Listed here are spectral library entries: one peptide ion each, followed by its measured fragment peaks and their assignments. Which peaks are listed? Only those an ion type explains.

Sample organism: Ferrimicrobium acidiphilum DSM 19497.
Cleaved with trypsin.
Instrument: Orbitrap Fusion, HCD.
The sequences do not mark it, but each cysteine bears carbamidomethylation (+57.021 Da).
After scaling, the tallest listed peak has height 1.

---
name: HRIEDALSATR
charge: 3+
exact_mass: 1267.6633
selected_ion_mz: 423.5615
data:
  175.119: 0.113  # y1
  268.652: 0.085  # b4 2+
  326.165: 0.514  # b5 2+
  347.205: 0.167  # y3
  361.683: 0.324  # b6 2+
  417.557: 0.087  # prec-H2O 3+
  418.228: 0.098  # b7 2+
  434.237: 1.000  # y4
  547.323: 0.182  # y5
  566.308: 0.083  # y10 2+
  618.363: 0.113  # y6
  651.325: 0.286  # b5
  722.360: 0.532  # b6
  835.443: 0.105  # b7
P(correct): 99%